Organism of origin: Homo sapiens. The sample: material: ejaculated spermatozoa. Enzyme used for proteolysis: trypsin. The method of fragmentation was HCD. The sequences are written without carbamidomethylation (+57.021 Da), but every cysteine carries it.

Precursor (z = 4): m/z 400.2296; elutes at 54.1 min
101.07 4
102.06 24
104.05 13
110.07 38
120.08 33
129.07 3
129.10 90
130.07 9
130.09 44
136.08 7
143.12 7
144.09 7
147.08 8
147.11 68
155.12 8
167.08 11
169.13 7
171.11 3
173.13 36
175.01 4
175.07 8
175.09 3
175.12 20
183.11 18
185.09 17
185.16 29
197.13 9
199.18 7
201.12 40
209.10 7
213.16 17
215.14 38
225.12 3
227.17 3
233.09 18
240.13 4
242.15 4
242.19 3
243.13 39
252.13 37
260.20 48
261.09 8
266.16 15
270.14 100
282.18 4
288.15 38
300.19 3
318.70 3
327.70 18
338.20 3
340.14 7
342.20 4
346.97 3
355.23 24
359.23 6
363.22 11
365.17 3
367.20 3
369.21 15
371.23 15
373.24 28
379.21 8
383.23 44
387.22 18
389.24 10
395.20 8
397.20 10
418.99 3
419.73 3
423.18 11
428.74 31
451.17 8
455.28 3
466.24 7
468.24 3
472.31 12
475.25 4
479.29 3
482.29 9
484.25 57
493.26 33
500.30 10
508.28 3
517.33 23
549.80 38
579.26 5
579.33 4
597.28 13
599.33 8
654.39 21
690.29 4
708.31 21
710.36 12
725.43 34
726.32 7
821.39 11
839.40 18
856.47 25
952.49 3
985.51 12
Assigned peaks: 270.14 b3-H2O; 129.10 y1-H2O; 147.11 y1; 484.25 y8-H2O++; 260.20 y2; 130.09 y1-NH3; 383.23 b4-H2O; 201.12 b2; 243.13 internal IQ[Deamidated]; 215.14 internal IQ[Deamidated]-CO; 110.07 imm. H; 549.80 y9++; 288.15 b3; 173.13 a2; 725.43 y6; 493.26 y8++; 428.74 y7++; 185.16 internal LV-CO; 856.47 y7; 102.06 imm. E; 517.33 y4; 654.39 y5; 387.22 internal SSLV; 327.70 y5++; 233.09 internal Q[Deamidated]M-CO; 183.11 b2-H2O; 213.16 internal LV; 371.23 y3-H2O; 266.16 internal HK; 104.05 imm. M; 985.51 y8; 472.31 a5; 363.22 y6++; 500.30 b5; 389.24 y3; 599.33 y10++; 147.08 internal SS-CO; 395.20 internal HKE; 261.09 internal Q[Deamidated]M; 175.07 internal SS; 466.24 internal AHKE; 340.14 internal MAH; 209.10 internal AH; 282.18 internal SLV-H2O; 342.20 internal VIQ[Deamidated]; 242.19 y2-H2O; 468.24 internal MAHK; 419.73 y7-H2O++; 455.28 internal LVIQ[Deamidated]; 318.70 y5-H2O++; 300.19 internal SLV; 508.28 internal HKEI
Assignment: LSSLVIQ[Deamidated]MAHKEIK
Chance of being right: 99%
Other contenders: none
Modifications: deamidation on Q7 | Elemental formula: C71H124N18O21S | Calculated monoisotopic mass: 1596.8909 Da | Explained intensity: 73% | Cleavages seen: 12 of 13 | Protein: A-kinase anchor protein 4 (AKAP4, Q5JQC9) | Protein's organism: Homo sapiens | Precursor neutral mass: 1596.889 Da | Order not shown by the fragments: L1-S2